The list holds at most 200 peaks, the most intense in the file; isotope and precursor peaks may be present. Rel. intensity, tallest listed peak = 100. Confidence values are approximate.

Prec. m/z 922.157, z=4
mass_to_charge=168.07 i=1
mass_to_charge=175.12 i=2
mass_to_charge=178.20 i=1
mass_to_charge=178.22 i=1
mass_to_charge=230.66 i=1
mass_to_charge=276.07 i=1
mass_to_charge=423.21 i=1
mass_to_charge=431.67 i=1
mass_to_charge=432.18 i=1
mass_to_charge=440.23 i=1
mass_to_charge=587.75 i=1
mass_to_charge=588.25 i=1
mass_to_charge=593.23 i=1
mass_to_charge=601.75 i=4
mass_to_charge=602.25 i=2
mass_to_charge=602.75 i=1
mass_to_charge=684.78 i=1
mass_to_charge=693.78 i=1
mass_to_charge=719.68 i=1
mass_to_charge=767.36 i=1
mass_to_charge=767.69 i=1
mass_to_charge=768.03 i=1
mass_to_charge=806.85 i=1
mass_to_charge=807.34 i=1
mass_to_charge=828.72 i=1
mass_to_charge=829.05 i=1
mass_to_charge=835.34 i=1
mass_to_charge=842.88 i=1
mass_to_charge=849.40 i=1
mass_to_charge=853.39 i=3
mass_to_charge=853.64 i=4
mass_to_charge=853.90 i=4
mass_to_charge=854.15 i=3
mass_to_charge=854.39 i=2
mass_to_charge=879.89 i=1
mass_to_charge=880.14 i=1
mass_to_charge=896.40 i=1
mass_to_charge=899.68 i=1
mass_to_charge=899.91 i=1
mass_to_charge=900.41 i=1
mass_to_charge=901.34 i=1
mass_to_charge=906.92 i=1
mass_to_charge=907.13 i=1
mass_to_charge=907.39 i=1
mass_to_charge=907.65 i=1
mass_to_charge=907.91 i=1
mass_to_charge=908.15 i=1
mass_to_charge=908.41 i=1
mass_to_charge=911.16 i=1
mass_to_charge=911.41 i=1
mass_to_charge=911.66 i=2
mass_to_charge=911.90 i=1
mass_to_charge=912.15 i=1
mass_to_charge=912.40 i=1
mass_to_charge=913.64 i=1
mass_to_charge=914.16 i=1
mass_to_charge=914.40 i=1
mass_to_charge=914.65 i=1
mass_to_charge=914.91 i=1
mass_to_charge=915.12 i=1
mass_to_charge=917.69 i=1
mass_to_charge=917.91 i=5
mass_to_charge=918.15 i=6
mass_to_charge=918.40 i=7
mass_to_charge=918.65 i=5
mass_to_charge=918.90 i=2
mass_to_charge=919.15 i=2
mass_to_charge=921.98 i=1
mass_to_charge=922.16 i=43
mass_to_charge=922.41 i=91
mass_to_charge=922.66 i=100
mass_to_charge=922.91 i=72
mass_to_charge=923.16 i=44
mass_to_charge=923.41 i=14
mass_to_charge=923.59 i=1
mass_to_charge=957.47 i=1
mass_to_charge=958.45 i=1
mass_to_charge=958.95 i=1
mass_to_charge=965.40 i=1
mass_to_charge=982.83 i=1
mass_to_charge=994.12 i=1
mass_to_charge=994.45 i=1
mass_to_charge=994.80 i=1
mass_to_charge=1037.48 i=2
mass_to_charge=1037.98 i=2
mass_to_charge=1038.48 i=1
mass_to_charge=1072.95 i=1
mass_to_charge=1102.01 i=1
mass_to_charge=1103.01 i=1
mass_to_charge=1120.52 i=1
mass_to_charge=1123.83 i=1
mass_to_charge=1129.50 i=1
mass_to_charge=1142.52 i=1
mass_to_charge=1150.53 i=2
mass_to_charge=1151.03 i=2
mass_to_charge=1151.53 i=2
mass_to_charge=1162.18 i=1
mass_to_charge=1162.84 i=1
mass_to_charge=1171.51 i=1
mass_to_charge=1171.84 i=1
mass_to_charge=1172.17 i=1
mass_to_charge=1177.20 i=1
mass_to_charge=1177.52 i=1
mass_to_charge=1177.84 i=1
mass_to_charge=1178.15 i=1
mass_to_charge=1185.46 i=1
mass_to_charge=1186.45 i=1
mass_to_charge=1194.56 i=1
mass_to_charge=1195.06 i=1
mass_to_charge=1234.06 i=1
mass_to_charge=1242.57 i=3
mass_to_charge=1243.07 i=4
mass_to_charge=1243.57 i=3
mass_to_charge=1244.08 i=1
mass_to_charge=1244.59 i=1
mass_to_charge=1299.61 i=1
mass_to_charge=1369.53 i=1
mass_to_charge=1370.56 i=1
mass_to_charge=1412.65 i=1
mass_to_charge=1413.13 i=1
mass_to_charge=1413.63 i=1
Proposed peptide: C[+57.0215]DNC[+57.0215]RRPGGEPSPEGTTGQSYNQYSQRYHQR, probability 0.90
PTMs: carbamidomethylation on C1 and carbamidomethylation on C4; Chemical formula: C149H225N53O54S2; Calculated mass: 3684.5931 Da; Matched intensity: 79%; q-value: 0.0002; Protein match: Fibronectin (FN1, G7N8U7)
Fragment matches: [(922.66, "p++++ 2nd isotope"), (922.41, "p++++ isotope"), (922.91, "p++++ 3rd isotope"), (922.16, "p++++"), (918.40, "p-NH3++++ 2nd isotope"), (918.15, "p-NH3++++ isotope"), (917.91, "p-NH3++++"), (918.65, "p-NH3++++ 3rd isotope"), (853.64, "y29++++ isotope"), (853.90, "y29++++ 2nd isotope"), (1243.07, "y21++ isotope"), (601.75, "b10++"), (854.15, "y29++++ 3rd isotope"), (1242.57, "y21++"), (1243.57, "y21++ 2nd isotope"), (853.39, "y29++++"), (1151.03, "y19++ isotope"), (602.25, "b10++ isotope"), (1037.98, "y17++ isotope"), (1150.53, "y19++"), (1037.48, "y17++"), (1151.53, "y19++ 2nd isotope"), (175.12, "y1"), (602.75, "b10++ 2nd isotope"), (907.91, "y14++"), (1185.46, "b10-NH3"), (1244.08, "y21++ 3rd isotope"), (431.67, "b6++"), (806.85, "b14++"), (958.45, "y15++"), (908.41, "y14++ isotope"), (1038.48, "y17++ 2nd isotope"), (1234.06, "y21-NH3++"), (957.47, "y7-NH3"), (693.78, "b12++"), (767.36, "y19+++"), (767.69, "y19+++ isotope"), (1186.45, "b10-NH3 isotope"), (1412.65, "y25++"), (593.23, "b10-NH3++"), (432.18, "b6++ isotope"), (1102.01, "y18++"), (768.03, "y19+++ 2nd isotope"), (1369.53, "b12-NH3"), (994.45, "y26+++ isotope"), (958.95, "y15++ isotope"), (1120.52, "y8-NH3"), (835.34, "b15++"), (994.12, "y26+++"), (276.07, "b2"), (440.23, "y3"), (684.78, "b12-H2O++"), (423.21, "y3-NH3"), (828.72, "y21+++")]

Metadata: The sample is from Macaca mulatta. Aged female rhesus monkeys received a cortical injury to the hand area of primary motor cortex and were given intravenous vehicle (PBS) or mesenchymal stromal cell-derived extracellular vesicles; brain tissue, CSF and plasma proteomes were profiled over time. These runs are depleted plasma collected 14 days after injury, before the second infusion, from six monkeys. Recorded for this sample: material: depleted plasma; health: cortical injury of primary motor cortex; time: 14 days after injury (before second infusion). Digested with trypsin. Spectra were acquired by HCD fragmentation; the instrument was Orbitrap Fusion Lumos.